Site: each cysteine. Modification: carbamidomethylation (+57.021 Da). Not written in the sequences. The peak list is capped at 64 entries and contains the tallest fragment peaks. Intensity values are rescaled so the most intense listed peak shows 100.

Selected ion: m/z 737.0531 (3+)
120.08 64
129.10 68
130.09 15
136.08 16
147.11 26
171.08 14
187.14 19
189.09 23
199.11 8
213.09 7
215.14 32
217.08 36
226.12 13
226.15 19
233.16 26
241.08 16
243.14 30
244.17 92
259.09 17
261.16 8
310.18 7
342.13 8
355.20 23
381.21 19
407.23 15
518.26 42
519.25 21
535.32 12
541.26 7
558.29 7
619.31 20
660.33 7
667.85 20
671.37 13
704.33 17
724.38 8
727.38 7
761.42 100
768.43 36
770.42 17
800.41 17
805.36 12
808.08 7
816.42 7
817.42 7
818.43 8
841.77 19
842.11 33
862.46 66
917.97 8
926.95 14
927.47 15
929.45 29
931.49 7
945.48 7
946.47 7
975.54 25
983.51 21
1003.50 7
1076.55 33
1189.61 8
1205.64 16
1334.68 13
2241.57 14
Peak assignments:
y1+ +K: 147.11
y2+ +P: 244.17
y3+ +Y: 407.23
y4+ +K: 535.32
y6+ +PE: 761.42
y6++: 381.21
y7+ +T: 862.46
y8+ +L: 975.54
y10+ +ET: 1205.64
y11+ +E: 1334.68
y11++: 667.85
y12++ +L: 724.38
y15++ +EEF: 926.95
y16++ +I: 983.51
b4++: 243.14
b8+: 1003.50
y1-H2O+: 129.10
y1-NH3+: 130.09
y2-H2O+: 226.15
y15-H2O++: 917.97
b2-NH3+: 226.12
int. TL-CO: 187.14
int. TP: 199.11
int. TL: 215.14
int. FL-CO: 233.16
int. EE-H2O: 241.08
int. EE: 259.09
int. FL: 261.16
int. PEK: 355.20
int. PEKY: 518.26
imm F: 120.08
imm Y: 136.08
Plausible peptides:
1. NKIEEFLEETLTPEKYPK with an M+1 precursor (90%)
Calculated mass: 2207.1362 Da
Matched intensity: 65%
Species: Homo sapiens
Stretches of unproven order: N1-K2, E5-F6, E9-T10, P13-E14

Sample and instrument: The specimen is from Homo sapiens. Dissociation method: HCD.